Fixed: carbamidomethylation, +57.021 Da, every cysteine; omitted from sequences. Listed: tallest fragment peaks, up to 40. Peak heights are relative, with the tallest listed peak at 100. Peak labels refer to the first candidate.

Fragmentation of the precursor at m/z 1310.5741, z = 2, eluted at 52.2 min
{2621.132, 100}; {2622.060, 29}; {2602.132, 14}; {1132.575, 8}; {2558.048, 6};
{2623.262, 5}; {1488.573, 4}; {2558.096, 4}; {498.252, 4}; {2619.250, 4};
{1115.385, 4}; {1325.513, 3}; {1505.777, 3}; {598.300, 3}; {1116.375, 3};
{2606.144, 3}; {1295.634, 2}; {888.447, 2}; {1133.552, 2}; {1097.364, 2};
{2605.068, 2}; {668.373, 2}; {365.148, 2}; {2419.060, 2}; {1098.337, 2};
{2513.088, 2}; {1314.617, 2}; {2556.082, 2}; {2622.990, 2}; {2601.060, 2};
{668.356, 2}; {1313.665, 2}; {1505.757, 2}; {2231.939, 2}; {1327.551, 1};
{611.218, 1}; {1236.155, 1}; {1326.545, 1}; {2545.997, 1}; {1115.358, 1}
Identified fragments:
498.252 y4
668.356 y6 +GI
888.447 y8 +GY
1132.575 y10 +PF
1295.634 y11 +Y
1505.777 y13 +PL
2419.060 y20
365.148 b3 +SNY
611.218 b5 +MD
1115.385 b9
1325.513 b11 +PL
1488.573 b12 +Y
1097.364 b9-H2O
1098.337 b9-NH3
Ranking:
* SNYMDECNTPLYPFGYGISYTK (prob. 0.90)
Modifications: only the fixed ones
Calculated mass: 2619.1298 Da
Error: +1.5 ppm
Bonds covered: 9 of 21
Protein match: Periplasmic beta-glucosidase (bglX, A0A3M7L6Z4)
Protein positions: 638-659
Organism: Chryseobacterium nematophagum
Neutral mass: 2619.134 Da

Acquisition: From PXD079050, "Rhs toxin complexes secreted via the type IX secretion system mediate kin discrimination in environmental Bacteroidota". Source species: Chryseobacterium nematophagum. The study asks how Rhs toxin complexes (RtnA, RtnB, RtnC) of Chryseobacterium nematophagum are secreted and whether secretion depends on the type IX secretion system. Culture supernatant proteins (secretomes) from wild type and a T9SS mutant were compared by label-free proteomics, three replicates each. Conditions of this sample: material: culture supernatant (secreted proteins); time: overnight culture; extract: TCA precipitation. The proteins were cleaved with trypsin. Instrument of acquisition: timsTOF HT.